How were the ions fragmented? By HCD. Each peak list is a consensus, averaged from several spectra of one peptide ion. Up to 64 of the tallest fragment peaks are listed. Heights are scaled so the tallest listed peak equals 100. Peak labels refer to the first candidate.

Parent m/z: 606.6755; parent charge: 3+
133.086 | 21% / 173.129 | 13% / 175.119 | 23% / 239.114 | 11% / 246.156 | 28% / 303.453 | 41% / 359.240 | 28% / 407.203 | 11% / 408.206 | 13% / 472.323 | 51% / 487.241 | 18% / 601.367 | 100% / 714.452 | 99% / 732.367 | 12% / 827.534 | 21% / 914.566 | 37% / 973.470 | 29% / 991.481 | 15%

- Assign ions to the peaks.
  y1+ +R: 175.119
y2+ +A: 246.156
y3+ +L: 359.240
y4+ +L: 472.323
y5+ +E: 601.367
y6+ +L: 714.452
y7+ +L: 827.534
y8+ +S: 914.566
b4+: 407.203
b7+ +PVE: 732.367
b10+ +TAS: 991.481
b8-H2O++: 408.206
b10-H2O+: 973.470
b10-H2O++: 487.241
HT internal: 239.114

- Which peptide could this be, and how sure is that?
  APHTPVETASLLELLAR, very strong